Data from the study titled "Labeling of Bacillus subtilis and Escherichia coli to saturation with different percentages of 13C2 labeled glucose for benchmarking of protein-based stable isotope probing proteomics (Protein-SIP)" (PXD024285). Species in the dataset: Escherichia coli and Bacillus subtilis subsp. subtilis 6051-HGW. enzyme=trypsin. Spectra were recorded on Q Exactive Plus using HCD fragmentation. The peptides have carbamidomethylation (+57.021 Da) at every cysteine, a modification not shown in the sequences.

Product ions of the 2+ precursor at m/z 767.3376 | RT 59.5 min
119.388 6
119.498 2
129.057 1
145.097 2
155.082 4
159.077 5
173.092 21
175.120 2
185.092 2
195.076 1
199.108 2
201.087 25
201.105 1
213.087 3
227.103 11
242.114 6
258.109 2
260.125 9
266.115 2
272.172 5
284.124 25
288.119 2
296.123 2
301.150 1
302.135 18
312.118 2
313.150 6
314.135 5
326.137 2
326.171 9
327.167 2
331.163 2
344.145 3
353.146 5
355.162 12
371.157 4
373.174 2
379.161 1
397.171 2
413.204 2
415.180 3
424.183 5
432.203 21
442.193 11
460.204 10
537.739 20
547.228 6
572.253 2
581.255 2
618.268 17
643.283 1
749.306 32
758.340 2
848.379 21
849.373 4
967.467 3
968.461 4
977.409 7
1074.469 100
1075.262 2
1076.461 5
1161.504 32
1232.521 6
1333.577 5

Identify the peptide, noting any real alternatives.
AETASPEVMADCPR (0.99)

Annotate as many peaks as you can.
1074.469: y9, 1161.504: y10, 749.306: y6, 201.087: b2, 284.124: b3-H2O, 432.203: y3, 848.379: y7, 173.092: a2, 537.739: y9^2, 302.135: b3, 618.268: y5, 355.162: b4-H2O, 227.103: int(PE), 442.193: b5-H2O, 460.204: b5, 260.125: int(TAS), 326.171: int(PEV), 977.409: y8, 547.228: y4, 242.114: int(TAS-H2O), 159.077: int(AS), 314.135: int(SPE), 272.172: y2, 1333.577: y12, 415.180: y3-NH3, 581.255: y10^2, 373.174: b4, 572.253: y10-H2O^2, 175.120: y1, 758.340: parent-H2O^2, 413.204: int(SPEV), 199.108: int(PE-CO), 296.123: int(SPE-H2O), 185.092: int(SP)

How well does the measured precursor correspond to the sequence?
Against the calculated m/z of 767.3372, the error is +0.5 ppm.

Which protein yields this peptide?
Quinoprotein glucose dehydrogenase (gcd, P15877, Escherichia coli), residues 275 to 288.

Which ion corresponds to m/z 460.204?
For m/z 460.204, the assignment is b5: the first 5 residues (AETAS), charge 1+.